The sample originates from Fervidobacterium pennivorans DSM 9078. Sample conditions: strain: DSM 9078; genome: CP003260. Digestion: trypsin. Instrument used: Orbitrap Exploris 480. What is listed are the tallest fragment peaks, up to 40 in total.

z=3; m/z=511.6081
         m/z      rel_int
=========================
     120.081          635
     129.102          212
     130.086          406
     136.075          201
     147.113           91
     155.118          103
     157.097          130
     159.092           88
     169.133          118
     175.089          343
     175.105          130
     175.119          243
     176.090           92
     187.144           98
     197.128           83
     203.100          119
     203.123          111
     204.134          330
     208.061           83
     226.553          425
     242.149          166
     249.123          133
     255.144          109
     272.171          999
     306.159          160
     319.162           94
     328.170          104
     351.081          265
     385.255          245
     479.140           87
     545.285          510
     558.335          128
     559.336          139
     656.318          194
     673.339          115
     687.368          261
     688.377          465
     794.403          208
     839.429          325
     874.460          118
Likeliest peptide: TTLQLHPFYIDGK (prob. 0.99)
Modifications: none | Theoretical neutral mass: 1531.8035 Da | Precursor mass error: -0.7 ppm | Share of listed intensity explained: 34% | Bond coverage: 6 of 12 | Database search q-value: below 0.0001 | Species: Fervidobacterium pennivorans | Precursor neutral mass: 1531.802 Da
Fragment assignments:
ion	m/z
imm. F	120.08
y9 2+	545.29
y1-NH3	130.09
y2	204.13
y7	839.43
y1-H2O	129.10
imm. Y	136.08
a2	175.11
b2	203.10
y3	319.16
y1	147.11